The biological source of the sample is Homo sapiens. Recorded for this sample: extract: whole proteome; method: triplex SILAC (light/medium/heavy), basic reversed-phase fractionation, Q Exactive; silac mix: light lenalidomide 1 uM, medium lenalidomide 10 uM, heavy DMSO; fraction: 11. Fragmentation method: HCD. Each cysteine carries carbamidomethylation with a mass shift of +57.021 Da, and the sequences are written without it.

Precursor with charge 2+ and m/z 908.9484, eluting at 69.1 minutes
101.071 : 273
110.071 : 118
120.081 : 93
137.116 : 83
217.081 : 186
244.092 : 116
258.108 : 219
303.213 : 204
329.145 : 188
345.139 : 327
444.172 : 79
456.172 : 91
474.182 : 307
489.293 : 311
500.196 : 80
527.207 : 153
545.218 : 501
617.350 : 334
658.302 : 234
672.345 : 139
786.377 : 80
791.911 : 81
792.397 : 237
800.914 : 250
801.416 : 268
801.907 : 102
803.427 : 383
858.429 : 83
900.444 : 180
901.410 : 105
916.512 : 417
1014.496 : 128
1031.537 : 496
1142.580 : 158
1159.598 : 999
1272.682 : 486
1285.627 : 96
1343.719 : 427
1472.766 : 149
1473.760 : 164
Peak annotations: y2 +RK at 303.21, y3 +W at 489.29, y4 +Q at 617.35, y5 +W at 803.43, y6 +L at 916.51, y7 +D at 1031.54, y8 +Q at 1159.60, y9 +I at 1272.68, y10 +A at 1343.72, y11 +E at 1472.77, y12^2 +Q at 800.91, y13^2 +D at 858.43, b2 +TD at 217.08, b3 +Q at 345.14, b4 +E at 474.18, b5 +A at 545.22, b6 +I at 658.30, y8-17 at 1142.58, y12-18^2 at 791.91, y12-17^2 at 792.40, b4-18 at 456.17, b5-18 at 527.21, precursor-17^2 at 900.44, int. DQ at 244.09, int. QE at 258.11, int. QEA at 329.15, int. DQEA at 444.17, immonium Q at 101.07, y12^2 isotope at 801.42, y11 isotope at 1473.76
Best hit: TDQEAIQDLWQWRK
Assignment confidence: 0.99
Lower-ranked matches: -
Precursor error: -4.5 ppm; Share of listed intensity explained: 89%; From protein: Nucleophosmin (NPM1, P06748); Taxon: Homo sapiens; Order not shown by the fragments: R13-K14